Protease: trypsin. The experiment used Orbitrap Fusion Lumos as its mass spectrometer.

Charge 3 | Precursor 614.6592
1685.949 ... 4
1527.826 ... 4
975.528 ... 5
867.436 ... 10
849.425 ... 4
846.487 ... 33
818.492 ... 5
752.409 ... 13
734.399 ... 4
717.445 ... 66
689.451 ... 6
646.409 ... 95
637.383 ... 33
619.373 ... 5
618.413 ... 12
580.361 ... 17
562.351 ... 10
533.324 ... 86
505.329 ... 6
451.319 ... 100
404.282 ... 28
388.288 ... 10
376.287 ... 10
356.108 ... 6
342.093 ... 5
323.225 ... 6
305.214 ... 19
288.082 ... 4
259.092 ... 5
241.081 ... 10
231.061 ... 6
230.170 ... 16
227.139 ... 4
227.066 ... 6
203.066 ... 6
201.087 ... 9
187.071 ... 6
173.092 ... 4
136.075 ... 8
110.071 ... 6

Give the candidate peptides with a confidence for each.
[+304.2071]-VELAEEDDGEK[+304.2071] - 99%

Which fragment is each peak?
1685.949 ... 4 none
1527.826 ... 4 none
975.528 ... 5 b6
867.436 ... 10 y5
849.425 ... 4 y5-H2O
846.487 ... 33 b5
818.492 ... 5 a5
752.409 ... 13 y4
734.399 ... 4 y4-H2O
717.445 ... 66 b4
689.451 ... 6 a4
646.409 ... 95 b3
637.383 ... 33 y3
619.373 ... 5 y3-H2O
618.413 ... 12 a3
580.361 ... 17 y2
562.351 ... 10 y2-H2O
533.324 ... 86 b2
505.329 ... 6 a2
451.319 ... 100 y1
404.282 ... 28 b1
388.288 ... 10 none
376.287 ... 10 a1
356.108 ... 6 none
342.093 ... 5 none
323.225 ... 6 none
305.214 ... 19 intact tag
288.082 ... 4 int DDG
259.092 ... 5 int EE
241.081 ... 10 int EE-H2O
231.061 ... 6 int DD
230.170 ... 16 none
227.139 ... 4 none
227.066 ... 6 none
203.066 ... 6 int DD-CO
201.087 ... 9 int AE
187.071 ... 6 int GE
173.092 ... 4 int AE-CO
136.075 ... 8 none
110.071 ... 6 none

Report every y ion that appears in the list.
y1, y2, y3, y4 and y5.